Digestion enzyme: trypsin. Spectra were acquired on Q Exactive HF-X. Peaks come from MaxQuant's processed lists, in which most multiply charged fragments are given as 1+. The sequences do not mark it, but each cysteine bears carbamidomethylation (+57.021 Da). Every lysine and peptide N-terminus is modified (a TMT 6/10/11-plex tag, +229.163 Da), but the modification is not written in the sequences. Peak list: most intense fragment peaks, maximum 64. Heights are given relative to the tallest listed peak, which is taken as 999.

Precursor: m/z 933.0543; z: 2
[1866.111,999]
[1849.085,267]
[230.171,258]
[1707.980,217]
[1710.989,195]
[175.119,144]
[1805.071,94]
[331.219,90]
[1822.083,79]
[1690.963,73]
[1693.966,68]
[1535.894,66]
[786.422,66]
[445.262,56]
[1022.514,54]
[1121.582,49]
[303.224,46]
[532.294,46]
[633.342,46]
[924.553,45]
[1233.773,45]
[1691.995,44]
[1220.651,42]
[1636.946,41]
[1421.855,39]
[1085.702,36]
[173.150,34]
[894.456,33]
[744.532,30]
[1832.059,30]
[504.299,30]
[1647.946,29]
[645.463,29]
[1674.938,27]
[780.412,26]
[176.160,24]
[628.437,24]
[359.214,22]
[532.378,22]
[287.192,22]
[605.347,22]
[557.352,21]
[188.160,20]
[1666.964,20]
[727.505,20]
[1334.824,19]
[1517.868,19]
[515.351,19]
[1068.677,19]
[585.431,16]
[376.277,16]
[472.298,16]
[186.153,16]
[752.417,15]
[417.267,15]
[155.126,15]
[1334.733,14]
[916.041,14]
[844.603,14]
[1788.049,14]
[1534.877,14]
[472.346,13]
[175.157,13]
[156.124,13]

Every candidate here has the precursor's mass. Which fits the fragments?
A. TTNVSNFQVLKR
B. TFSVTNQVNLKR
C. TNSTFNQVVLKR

Final answer: C, TNSTFNQVVLKR. Matched b and y ions: 9 for A, 7 for B and 14 for C.

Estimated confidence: 99%
Annotated peaks: 175.119 y1+ | 230.171 tag ion | 303.224 a1+ | 331.219 b1+ | 417.267 a2+ | 445.262 b2+ | 504.299 a3+ | 515.351 y2-NH3+ | 532.294 b3+ | 532.378 y2+ | 605.347 a4+ | 628.437 y3-NH3+ | 633.342 b4+ | 645.463 y3+ | 727.505 y4-NH3+ | 744.532 y4+ | 752.417 a5+ | 780.412 b5+ | 894.456 b6+ | 1022.514 b7+ | 1068.677 y7-NH3+ | 1085.702 y7+ | 1121.582 b8+ | 1220.651 b9+ | 1517.868 y11-NH3+